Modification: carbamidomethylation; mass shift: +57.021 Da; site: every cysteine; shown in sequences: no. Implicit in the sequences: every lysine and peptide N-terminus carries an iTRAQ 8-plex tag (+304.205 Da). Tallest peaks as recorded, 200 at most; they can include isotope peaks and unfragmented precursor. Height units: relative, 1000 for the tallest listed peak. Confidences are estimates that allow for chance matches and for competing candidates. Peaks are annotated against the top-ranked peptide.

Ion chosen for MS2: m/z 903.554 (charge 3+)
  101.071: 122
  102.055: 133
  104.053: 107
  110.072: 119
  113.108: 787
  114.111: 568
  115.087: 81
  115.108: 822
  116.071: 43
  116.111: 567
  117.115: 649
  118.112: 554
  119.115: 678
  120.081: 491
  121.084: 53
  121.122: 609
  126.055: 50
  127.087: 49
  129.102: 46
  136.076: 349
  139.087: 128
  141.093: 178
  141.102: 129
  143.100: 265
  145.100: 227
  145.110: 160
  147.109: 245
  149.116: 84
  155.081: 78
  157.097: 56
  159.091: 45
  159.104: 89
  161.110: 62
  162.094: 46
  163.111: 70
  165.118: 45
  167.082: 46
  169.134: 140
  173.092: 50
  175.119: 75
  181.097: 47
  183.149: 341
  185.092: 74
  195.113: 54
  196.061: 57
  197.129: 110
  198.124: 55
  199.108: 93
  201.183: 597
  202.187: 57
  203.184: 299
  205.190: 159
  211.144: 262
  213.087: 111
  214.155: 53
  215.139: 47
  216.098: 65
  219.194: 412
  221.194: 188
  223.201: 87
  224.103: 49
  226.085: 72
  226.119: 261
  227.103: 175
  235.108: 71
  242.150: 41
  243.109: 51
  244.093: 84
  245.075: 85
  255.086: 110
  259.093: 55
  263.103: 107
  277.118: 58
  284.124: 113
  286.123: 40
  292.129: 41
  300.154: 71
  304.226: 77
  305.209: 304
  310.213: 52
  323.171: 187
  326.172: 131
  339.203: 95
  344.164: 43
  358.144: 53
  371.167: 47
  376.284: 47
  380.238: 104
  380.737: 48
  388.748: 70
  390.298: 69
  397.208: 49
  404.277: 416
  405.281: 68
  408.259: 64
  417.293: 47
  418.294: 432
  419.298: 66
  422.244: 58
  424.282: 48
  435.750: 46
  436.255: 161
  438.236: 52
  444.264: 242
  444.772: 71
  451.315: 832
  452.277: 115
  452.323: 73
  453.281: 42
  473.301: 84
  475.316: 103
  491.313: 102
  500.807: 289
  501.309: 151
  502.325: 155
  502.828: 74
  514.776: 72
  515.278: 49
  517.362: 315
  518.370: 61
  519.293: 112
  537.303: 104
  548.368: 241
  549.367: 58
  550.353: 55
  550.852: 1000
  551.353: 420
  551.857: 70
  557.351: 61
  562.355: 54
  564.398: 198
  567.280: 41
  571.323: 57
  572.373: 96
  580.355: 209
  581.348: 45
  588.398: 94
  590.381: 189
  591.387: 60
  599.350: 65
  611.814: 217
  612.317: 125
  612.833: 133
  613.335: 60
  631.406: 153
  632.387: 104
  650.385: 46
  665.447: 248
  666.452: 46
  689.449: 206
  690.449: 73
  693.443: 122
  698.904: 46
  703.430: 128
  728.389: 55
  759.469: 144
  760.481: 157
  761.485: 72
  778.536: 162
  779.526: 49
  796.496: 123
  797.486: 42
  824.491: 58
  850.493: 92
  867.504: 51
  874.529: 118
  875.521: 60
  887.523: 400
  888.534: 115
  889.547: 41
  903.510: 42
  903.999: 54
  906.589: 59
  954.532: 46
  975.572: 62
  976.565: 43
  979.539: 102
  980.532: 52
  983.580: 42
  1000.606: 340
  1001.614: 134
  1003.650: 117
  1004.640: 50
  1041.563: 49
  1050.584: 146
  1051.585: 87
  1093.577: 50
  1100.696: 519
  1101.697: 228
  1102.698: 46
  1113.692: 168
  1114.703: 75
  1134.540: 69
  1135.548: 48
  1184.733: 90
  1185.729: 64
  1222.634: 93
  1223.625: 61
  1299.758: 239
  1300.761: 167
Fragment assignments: 101.07 -> immonium Q | 113.11 -> tag reporter | 114.11 -> tag reporter | 115.11 -> tag reporter | 116.11 -> tag reporter | 117.12 -> tag reporter | 118.11 -> tag reporter | 119.12 -> tag reporter | 121.12 -> tag reporter | 284.12 -> ADP internal | 300.15 -> LAD internal | 310.21 -> PLV internal | 323.17 -> PPQ internal | 326.17 -> DPL internal | 339.20 -> PQL internal | 371.17 -> NQQ internal | 390.30 -> a1 | 397.21 -> LADP internal | 418.29 -> b1 | 419.30 -> b1 isotope | 436.26 -> PPQL internal | 451.32 -> y1 | 452.32 -> y1 isotope | 502.33 -> y6^2 | 502.83 -> y6^2 isotope | 517.36 -> b2 | 518.37 -> b2 isotope | 537.30 -> PPQLT internal | 550.85 -> y7^2 | 551.35 -> y7^2 isotope | 551.86 -> y7^2 2nd isotope | 564.40 -> y2 | 631.41 -> b3 | 650.39 -> PPQLTI internal | 665.45 -> y3 | 666.45 -> y3 isotope | 759.47 -> b4 | 778.54 -> y4 | 887.52 -> b5 | 888.53 -> b5 isotope | 906.59 -> y5 | 983.58 -> b6-NH3 | 1000.61 -> b6 | 1001.61 -> b6 isotope | 1003.65 -> y6 | 1100.70 -> y7 | 1101.70 -> y7 isotope | 1102.70 -> y7 2nd isotope | 1113.69 -> b7 | 1114.70 -> b7 isotope | 1184.73 -> b8 | 1185.73 -> b8 isotope | 1299.76 -> b9 | 1300.76 -> b9 isotope
Match: LVNQQLLADPLVPPQLTIK (prob. 0.99)
Formula: C111[13C]14H214N30[15N]2O33 | Bonds covered: 16 of 18 | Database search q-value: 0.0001 | Organism: Homo sapiens | Order taken from the database: P10-V12
Probable second peptide in the scan: VSVVANTPSGPVEAFDFDEYQPEMLEK [z=4] - 491.31 -> b2 | 580.36 -> y2 | 590.38 -> b3 | 689.45 -> b4 | 693.44 -> y3 | 760.48 -> b5 | 874.53 -> b6 | 975.57 -> b7 | 1050.58 -> y6

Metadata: Sampled organism(s): Homo sapiens. Experimental condition: material: uterosacral ligament connective tissue. Proteins were digested with trypsin. Mass spectrometer: Q Exactive.